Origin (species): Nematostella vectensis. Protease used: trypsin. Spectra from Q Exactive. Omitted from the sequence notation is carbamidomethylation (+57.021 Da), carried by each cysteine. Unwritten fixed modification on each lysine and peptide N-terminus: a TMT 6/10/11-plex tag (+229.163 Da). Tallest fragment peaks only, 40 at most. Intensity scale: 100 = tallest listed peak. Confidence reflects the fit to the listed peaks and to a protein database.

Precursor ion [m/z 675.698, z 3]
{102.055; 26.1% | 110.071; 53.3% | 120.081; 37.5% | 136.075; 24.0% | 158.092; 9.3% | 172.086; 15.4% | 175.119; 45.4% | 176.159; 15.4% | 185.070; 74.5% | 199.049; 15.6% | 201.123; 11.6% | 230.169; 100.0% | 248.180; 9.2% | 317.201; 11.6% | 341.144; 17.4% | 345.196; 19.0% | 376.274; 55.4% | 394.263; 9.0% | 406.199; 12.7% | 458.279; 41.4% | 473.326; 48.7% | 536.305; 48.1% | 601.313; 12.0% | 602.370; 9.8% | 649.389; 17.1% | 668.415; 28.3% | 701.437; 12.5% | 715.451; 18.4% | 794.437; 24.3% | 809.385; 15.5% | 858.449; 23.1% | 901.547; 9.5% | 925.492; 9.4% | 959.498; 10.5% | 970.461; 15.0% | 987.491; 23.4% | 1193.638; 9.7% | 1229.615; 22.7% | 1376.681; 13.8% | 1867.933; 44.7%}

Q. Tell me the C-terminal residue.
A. Lysine, written K.

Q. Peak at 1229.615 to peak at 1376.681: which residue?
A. The residue mass of phenylalanine (F) is 147.068, which matches the gap of 147.066.

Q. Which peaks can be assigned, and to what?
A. 102.055 = Imm-E, 120.081 = Imm-F, 230.169 = tag ion, 317.201 = a1, 345.196 = b1, 376.274 = y1, 458.279 = b2, 536.305 = y2, 649.389 = y3, 858.449 = b5, 925.492 = y5, 959.498 = a6, 970.461 = b6-17, 987.491 = b6, 1229.615 = b8, 1376.681 = b9

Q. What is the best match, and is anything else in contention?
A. DIERDEIEFICK (99%)

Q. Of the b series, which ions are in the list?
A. b1, b2, b5, b6, b8 and b9.